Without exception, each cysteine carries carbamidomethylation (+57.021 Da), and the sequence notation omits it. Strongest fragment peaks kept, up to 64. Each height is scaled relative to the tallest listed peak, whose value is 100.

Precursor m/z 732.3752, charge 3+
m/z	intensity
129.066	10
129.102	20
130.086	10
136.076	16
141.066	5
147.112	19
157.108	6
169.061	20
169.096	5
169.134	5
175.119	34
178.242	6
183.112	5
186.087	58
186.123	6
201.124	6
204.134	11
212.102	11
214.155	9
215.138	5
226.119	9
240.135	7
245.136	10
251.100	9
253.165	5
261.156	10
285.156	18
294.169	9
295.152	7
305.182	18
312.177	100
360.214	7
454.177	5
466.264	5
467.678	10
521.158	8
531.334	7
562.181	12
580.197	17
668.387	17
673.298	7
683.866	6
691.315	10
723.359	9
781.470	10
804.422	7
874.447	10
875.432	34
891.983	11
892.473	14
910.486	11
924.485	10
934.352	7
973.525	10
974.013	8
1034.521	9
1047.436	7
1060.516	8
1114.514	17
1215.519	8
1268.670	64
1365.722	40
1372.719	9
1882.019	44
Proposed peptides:
- GQVVIRPM(ox)M(ox)YIALTYDHR, 0.90
Mods: oxidation on M8 and oxidation on M9; Chemical formula: C97H155N27O27S2; Error: +0.5 ppm; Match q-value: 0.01; Measured neutral mass: 2194.104 Da
Labelled peaks:
129.066	10	?
129.102	20	?
130.086	10	?
136.076	16	imm Y
141.066	5	?
147.112	19	?
157.108	6	y1-18
169.061	20	b2-17
169.096	5	?
169.134	5	?
175.119	34	y1
178.242	6	?
183.112	5	?
186.087	58	b2
186.123	6	?
201.124	6	?
204.134	11	?
212.102	11	?
214.155	9	?
215.138	5	?
226.119	9	?
240.135	7	?
245.136	10	?
251.100	9	?
253.165	5	?
261.156	10	?
285.156	18	b3
294.169	9	y2-18
295.152	7	y2-17
305.182	18	?
312.177	100	y2
360.214	7	?
454.177	5	?
466.264	5	?
467.678	10	?
521.158	8	?
531.334	7	?
562.181	12	?
580.197	17	?
668.387	17	?
673.298	7	y5-18
683.866	6	?
691.315	10	y5
723.359	9	?
781.470	10	?
804.422	7	?
874.447	10	?
875.432	34	y7
891.983	11	?
892.473	14	?
910.486	11	?
924.485	10	?
934.352	7	?
973.525	10	?
974.013	8	?
1034.521	9	?
1047.436	7	?
1060.516	8	?
1114.514	17	?
1215.519	8	?
1268.670	64	?
1365.722	40	?
1372.719	9	?
1882.019	44	?

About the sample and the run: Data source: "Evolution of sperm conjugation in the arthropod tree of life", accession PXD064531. Conditions of this sample: organism: Cuerna striata; material: spermatostyles (pooled from several males); extract: SDS-PAGE gel slice, in-gel tryptic digest; fraction: gel slice 3. Enzyme used for proteolysis: trypsin. The peptides were measured on Orbitrap Fusion Lumos.